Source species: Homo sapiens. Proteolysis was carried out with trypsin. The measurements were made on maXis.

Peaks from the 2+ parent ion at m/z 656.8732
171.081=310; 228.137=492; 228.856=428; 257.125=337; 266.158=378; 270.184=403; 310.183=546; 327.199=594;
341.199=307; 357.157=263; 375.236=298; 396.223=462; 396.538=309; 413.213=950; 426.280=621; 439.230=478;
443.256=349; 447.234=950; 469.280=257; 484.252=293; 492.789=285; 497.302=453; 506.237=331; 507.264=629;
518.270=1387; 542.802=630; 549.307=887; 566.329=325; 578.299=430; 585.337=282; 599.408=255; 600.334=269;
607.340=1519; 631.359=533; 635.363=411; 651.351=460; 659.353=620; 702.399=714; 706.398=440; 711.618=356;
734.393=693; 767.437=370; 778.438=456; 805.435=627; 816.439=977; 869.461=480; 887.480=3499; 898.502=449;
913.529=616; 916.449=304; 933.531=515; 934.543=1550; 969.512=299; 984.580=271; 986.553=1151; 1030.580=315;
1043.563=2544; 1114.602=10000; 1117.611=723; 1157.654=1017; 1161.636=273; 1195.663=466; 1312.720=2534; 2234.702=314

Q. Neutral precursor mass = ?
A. Neutral mass = 2 × (m/z − 1.00728) = 1311.732 Da.

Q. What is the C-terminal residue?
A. Tyrosine, i.e. Y.

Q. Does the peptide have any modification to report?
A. No modifications to list.

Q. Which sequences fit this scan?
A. VVAGVANALAHKY (confidence 99%)

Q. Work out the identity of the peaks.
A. 228.137 int(VAG); 257.125 int(ANA); 270.184 b3+; 327.199 b4+; 447.234 y3+; 497.302 b6+; 518.270 y4+; 566.329 b12++; 607.340 y12++; 631.359 y5+; 702.399 y6+; 778.438 b9-NH3+; 816.439 y7+; 887.480 y8+; 969.512 y9-NH3+; 986.553 y9+; 1043.563 y10+; 1114.602 y11+

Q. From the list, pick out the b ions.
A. b3, b4, b6 and b12.

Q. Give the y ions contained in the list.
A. y3, y4, y5, y6, y7, y8, y9, y10, y11 and y12.

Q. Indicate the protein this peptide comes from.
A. Hemoglobin subunit delta (HBD, P02042), residues 134 to 146 (shared; other genes: 1).